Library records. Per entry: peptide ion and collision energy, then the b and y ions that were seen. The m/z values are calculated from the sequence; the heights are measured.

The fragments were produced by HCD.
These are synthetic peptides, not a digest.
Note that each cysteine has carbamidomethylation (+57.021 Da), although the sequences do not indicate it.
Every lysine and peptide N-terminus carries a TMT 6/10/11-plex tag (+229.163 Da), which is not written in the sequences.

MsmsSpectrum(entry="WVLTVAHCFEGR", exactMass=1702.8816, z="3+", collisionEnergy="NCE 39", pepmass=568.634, peaks=[(175.119, 15, "y1"), (232.140, 41, "y2"), (361.183, 9, "y3"), (403.174, 43, "y6(2+)"), (416.250, 32, "b1"), (438.693, 7, "y7(2+)"), (488.227, 2, "y8(2+)"), (508.251, 37, "y4"), (515.318, 69, "b2"), (518.811, 5, "b7(2+)"), (538.751, 1, "y9(2+)"), (598.826, 4, "b8(2+)"), (628.402, 69, "b3"), (668.282, 100, "y5"), (729.450, 76, "b4"), (805.341, 46, "y6"), (828.518, 25, "b5"), (876.378, 36, "y7"), (899.555, 35, "b6"), (975.447, 10, "y8"), (1076.494, 6, "y9"), (1189.578, 4, "y10"), (1288.647, 1, "y11")])

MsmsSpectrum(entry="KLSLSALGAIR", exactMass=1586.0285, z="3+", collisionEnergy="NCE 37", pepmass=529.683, peaks=[(175.119, 53, "y1"), (288.203, 3, "y2"), (294.218, 21, "b1(2+)"), (350.760, 16, "b2(2+)"), (359.240, 2, "y3"), (394.276, 40, "b3(2+)"), (416.262, 13, "y4"), (450.818, 16, "b4(2+)"), (494.334, 32, "b5(2+)"), (529.346, 78, "y5"), (529.852, 53, "b6(2+)"), (586.394, 27, "b7(2+)"), (587.428, 3, "b1"), (600.383, 11, "y6"), (614.905, 100, "b8(2+)"), (650.424, 51, "b9(2+)"), (687.415, 28, "y7"), (706.966, 10, "b10(2+)"), (787.544, 2, "b3"), (800.499, 12, "y8"), (887.531, 16, "y9"), (900.628, 1, "b4"), (987.660, 1, "b5"), (1000.615, 13, "y10"), (1058.697, 2, "b6"), (1228.803, 1, "b8"), (1299.840, 2, "b9")])

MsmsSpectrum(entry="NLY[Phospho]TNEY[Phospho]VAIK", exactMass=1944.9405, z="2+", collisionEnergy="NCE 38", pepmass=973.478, peaks=[(344.213, 55, "b1"), (376.276, 100, "y1"), (457.297, 36, "b2"), (489.360, 32, "y2"), (560.397, 42, "y3"), (659.465, 13, "y4"), (700.327, 20, "b3"), (801.375, 10, "b4"), (902.495, 8, "y5"), (915.417, 11, "b5"), (1031.538, 2, "y6"), (1044.460, 10, "b6"), (1145.581, 6, "y7"), (1246.628, 7, "y8"), (1287.490, 8, "b7"), (1386.558, 5, "b8"), (1457.595, 5, "b9"), (1570.679, 4, "b10")])